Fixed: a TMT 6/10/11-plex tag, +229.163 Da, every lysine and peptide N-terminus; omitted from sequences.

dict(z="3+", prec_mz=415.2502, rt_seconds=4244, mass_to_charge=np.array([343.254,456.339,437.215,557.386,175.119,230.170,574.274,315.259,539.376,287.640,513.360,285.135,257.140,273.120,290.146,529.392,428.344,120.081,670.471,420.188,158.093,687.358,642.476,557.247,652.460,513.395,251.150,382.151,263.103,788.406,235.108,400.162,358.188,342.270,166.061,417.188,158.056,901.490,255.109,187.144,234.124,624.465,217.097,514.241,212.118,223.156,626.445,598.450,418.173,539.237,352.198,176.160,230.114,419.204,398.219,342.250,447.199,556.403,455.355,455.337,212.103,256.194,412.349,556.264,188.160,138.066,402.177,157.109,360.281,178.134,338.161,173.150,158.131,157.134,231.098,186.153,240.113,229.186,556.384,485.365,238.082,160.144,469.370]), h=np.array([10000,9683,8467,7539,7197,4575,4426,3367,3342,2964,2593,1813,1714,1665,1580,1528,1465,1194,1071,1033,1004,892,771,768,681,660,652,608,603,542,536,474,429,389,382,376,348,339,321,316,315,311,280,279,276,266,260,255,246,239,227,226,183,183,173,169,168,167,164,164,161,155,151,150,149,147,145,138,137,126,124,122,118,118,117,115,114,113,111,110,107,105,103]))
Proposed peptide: LLTLHFDR, probability 0.99
Mods: only the fixed ones
Elemental formula: C55[13C]4H95N14[15N]O14
Precursor mass error: +0.0 ppm
Bonds covered: 7 of 7
Protein match: Ryanodine receptor (RyR, Q24498)
Neutral mass: 1242.729 Da
Stretches of unproven order: none
Peaks accounted for:
- 343.254: b1
- 456.339: b2
- 437.215: y3
- 557.386: b3
- 175.119: y1
- 230.170: whole tag
- 574.274: y4
- 315.259: a1
- 539.376: b3-H2O
- 287.640: y4(2+)
- 285.135: int(HF)
- 257.140: int(HF-CO)
- 273.120: y2-NH3
- 290.146: y2
- 529.392: a3
- 428.344: a2
- 120.081: F immonium
- 670.471: b4
- 420.188: y3-NH3
- 158.093: y1-NH3
- 687.358: y5
- 642.476: a4
- 557.247: y4-NH3
- 652.460: b4-H2O
- 251.150: int(LH)
- 263.103: int(FD)
- 788.406: y6
- 235.108: int(FD-CO)
- 400.162: int(HFD)
- 901.490: y7
- 223.156: int(LH-CO)
- 352.198: int(TLH)
- 419.204: y3-H2O
- 398.219: int(LHF)
- 556.264: y4-H2O
- 157.109: y1-H2O

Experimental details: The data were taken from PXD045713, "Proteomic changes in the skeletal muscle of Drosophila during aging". Sample: Drosophila melanogaster. Sample details: run type: fraction series; strain: w1118; material: thorax (skeletal muscle), male; mixed conditions: age 1 week and 8 weeks; fraction: 15. Digestion: trypsin. Instrument = Orbitrap Fusion; fragmentation = HCD.